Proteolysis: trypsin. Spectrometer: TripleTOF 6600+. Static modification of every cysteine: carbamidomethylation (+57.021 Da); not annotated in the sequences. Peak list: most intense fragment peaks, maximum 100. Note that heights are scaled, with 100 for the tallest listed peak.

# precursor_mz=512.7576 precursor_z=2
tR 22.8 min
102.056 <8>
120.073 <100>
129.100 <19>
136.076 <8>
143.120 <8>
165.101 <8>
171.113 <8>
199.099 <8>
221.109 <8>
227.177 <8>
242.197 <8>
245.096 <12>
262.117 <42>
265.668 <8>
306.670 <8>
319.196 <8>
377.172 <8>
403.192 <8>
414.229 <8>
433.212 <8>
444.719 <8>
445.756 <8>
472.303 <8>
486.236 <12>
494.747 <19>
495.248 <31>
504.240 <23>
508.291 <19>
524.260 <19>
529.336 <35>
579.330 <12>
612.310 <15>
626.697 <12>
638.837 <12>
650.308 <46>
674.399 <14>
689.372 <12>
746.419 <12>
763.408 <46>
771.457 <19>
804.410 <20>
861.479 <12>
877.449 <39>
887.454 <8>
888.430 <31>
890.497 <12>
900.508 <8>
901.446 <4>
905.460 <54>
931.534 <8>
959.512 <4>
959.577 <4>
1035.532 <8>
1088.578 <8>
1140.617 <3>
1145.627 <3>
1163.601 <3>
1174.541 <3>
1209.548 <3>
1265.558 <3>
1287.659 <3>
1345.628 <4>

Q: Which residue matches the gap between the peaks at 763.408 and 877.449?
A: The distance between the peaks is 114.041, which fits the residue mass of asparagine (N), 114.043.

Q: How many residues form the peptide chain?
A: 8 residues.

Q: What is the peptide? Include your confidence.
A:
  FNLKWDTT, 0.99

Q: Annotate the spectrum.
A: b7 at 905.46 | y6 at 763.41 | y5 at 650.31 | b2 at 262.12 | y7 at 877.45 | b7-NH3 at 888.43 | precursor-NH3 2+ at 504.24 | b6 at 804.41 | b2-NH3 at 245.10 | b5 at 689.37 | y1-H2O at 102.06 | y2 at 221.11 | b7-NH3 2+ at 444.72 | b7-H2O at 887.45

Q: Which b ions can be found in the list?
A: b2, b5, b6 and b7.

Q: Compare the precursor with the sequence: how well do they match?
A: Theoretical m/z = 512.7585, thus error = -1.9 ppm.

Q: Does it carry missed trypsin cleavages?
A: 1 missed, following K4.